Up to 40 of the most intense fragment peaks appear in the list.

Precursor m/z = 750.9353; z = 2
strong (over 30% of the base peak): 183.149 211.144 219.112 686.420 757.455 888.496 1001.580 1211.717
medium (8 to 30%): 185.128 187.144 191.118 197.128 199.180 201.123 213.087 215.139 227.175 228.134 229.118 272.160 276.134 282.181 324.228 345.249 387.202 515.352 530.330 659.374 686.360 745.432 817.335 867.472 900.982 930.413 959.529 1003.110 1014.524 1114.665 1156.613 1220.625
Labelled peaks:
345.25	y3
515.35	y5
686.42	y7
757.46	y8
888.50	y9
1001.58	y10
1114.67	y11
1211.72	y12
219.11	b2
387.20	b4
1156.61	b12
191.12	a2
183.15	int(PI-CO)
199.18	int(IL-CO)
211.14	int(PI)
227.18	int(IL)
282.18	int(API)
324.23	int(PIL)
Candidates, best first:
  FAAPILMAGNGIVVK [99%]
Modifications: none
Formula: C70H117N17O17S
Calculated monoisotopic mass: 1499.8534 Da
Bonds covered: 9 of 14
Protein match: Aldehyde dehydrogenase family protein (CT1573, Q8KC53)
Neutral mass: 1499.856 Da
Order not fixed by the main ion series: F1-A2, G9-N10, G11-I12, V13-K15

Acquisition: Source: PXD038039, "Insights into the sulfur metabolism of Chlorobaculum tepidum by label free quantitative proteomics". The sample was obtained from Chlorobaculum tepidum TLS. Sample details: material: whole cell lysate; time: 20 hours post incubation. Digested with trypsin. Dissociation method: HCD.